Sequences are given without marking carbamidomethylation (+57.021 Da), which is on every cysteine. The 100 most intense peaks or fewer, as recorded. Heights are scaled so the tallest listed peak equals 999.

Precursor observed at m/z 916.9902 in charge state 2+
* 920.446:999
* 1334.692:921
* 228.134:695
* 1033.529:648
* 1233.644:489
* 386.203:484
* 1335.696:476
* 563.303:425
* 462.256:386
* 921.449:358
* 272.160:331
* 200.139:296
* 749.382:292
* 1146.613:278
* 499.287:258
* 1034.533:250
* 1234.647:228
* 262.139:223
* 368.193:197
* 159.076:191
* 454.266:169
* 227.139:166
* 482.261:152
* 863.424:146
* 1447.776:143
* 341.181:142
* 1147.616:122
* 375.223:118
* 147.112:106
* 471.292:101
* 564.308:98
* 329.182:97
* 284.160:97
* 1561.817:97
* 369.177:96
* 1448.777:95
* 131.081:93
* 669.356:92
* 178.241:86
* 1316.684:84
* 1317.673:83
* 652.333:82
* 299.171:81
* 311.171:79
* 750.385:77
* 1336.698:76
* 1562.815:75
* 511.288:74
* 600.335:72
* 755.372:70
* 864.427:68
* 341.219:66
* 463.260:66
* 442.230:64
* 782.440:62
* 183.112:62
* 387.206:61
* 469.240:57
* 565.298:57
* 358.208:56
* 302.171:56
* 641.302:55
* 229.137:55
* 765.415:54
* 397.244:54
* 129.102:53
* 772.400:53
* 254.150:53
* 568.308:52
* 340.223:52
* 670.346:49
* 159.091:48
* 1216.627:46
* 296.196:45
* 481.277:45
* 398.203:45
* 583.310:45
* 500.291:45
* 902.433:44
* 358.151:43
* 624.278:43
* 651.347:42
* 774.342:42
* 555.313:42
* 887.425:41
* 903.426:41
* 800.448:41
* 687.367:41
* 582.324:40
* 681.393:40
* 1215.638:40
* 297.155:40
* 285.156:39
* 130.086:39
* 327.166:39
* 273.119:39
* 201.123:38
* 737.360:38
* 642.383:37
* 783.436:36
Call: SAINITSLLGNWTSLDK
Posterior probability: 99%
Mods: none
Chemical formula: C81H133N21O27
Calculated mass: 1831.9680 Da
Precursor mass error: -1.2 ppm
Intensity explained: 86%
Neutral mass: 1831.966 Da
Peak annotations: y1 = 147.11, y2 = 262.14, y3 = 375.22, y4 = 462.26, y5 = 563.30, y6 = 749.38, y7 = 863.42, y8 = 920.45, y9 = 1033.53, y10 = 1146.61, y11 = 1233.64, y12 = 1334.69, y13 = 1447.78, y14 = 1561.82, b2 = 159.08, b3 = 272.16, b4 = 386.20, b5 = 499.29, b6 = 600.34, b7 = 687.37, b8 = 800.45, y1-H2O = 129.10, y1-NH3 = 130.09, y8-H2O = 902.43, y10-NH3²⁺ = 565.30, y11-H2O = 1215.64, y11-NH3 = 1216.63, y12-H2O = 1316.68, b3-H2O = 254.15, b4-H2O = 368.19, b4-NH3 = 369.18, b5-H2O = 481.28, b5-NH3 = 482.26, b6-H2O = 582.32, b6-NH3 = 583.31, b7-H2O = 669.36, b7-NH3 = 670.35, b8-H2O = 782.44, a2 = 131.08, a4 = 358.21, a5 = 471.29, int. SL-H2O = 183.11, int. IN-CO = 200.14, int. SL = 201.12, int. IN = 228.13, int. ITS-H2O = 284.16, int. LGN = 285.16, int. AIN = 299.17, int. ITS = 302.17, int. NIT-H2O = 311.17, int. NIT = 329.18, int. INI = 341.22, int. GNW = 358.15, immonium W = 159.09, int. IN+i = 229.14, b4+i = 387.21, y4+i = 463.26, b5+i = 500.29, y5+i = 564.31, y6+i = 750.39, y7+i = 864.43, y8+i = 921.45, y9+i = 1034.53, y10+i = 1147.62, y11+i = 1234.65, y12+i = 1335.70, y12+2i = 1336.70, y13+i = 1448.78, y14+i = 1562.82

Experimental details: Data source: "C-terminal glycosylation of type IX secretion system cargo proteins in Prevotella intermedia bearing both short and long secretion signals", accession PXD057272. Sampled organism(s): Prevotella intermedia ATCC 25611 = DSM 20706. The digesting enzyme was trypsin. Instrument = Orbitrap Fusion Lumos.